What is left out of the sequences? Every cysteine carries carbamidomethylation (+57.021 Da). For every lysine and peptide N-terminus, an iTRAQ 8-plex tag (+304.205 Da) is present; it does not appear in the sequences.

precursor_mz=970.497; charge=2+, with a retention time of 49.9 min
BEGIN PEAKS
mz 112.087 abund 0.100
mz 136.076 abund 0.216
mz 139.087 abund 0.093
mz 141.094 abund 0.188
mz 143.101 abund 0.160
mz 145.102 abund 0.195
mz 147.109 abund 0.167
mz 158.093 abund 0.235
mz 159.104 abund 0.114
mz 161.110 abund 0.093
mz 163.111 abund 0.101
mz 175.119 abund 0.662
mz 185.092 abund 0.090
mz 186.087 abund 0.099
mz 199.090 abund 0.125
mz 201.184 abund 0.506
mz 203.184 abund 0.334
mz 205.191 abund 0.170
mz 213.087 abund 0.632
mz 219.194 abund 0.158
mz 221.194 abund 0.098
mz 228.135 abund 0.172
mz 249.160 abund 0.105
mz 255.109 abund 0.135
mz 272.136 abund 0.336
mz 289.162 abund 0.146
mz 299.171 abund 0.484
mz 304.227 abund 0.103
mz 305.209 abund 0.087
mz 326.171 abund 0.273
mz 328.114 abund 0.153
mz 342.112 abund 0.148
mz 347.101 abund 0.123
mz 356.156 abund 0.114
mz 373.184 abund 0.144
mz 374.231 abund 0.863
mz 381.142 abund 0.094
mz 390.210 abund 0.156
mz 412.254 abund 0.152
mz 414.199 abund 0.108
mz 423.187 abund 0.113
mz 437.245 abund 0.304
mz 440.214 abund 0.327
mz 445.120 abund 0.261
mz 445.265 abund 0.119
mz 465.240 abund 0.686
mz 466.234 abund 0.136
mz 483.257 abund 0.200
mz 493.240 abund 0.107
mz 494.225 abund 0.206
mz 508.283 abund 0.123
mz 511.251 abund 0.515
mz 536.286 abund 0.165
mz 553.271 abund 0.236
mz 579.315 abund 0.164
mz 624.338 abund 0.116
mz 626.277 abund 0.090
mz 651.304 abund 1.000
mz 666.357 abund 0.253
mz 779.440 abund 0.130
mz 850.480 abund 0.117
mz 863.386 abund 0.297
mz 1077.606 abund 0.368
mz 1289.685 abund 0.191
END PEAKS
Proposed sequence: CADPDLNAILYTNR
How sure: 99%
Formula: C76[13C]7H134N23[15N]O27S
Calculated mass: 1938.9776 Da
Explained intensity: 55%
Bonds covered: 11 of 13
Protein match: Tetratricopeptide repeat domain 4 (Ttc4, A0ABK0LB98)
Stretches of unproven order: P4-D5, L6-N7
Explained peaks:
- 651.30: b3
- 465.24: b1
- 175.12: y1
- 511.25: internal PDLNA
- 299.17: internal LNA
- 1077.61: y9
- 272.14: y2-NH3
- 440.21: internal PDLN
- 437.25: a1
- 863.39: b5
- 326.17: internal PDL
- 666.36: y5
- 553.27: y4
- 158.09: y1-NH3
- 136.08: Y immonium
- 1289.69: y11
- 536.29: b2
- 390.21: y3
- 328.11: internal DPD
- 412.25: internal LNAI
- 289.16: y2
- 373.18: y3-NH3
- 779.44: y6
- 508.28: a2
- 850.48: y7
- 624.34: internal PDLNAI
- 414.20: internal DLNA
- 112.09: R-NH3 immonium
- 305.21: tag ion

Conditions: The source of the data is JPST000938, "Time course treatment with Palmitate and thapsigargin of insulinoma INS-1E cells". Species sampled: Rattus rattus. Conditions of this sample: material: INS-1E insulinoma cells; strain: INS-1E. Enzymatic digestion was performed using trypsin. Tandem mass spectra were obtained on LTQ Orbitrap Velos by means of HCD fragmentation.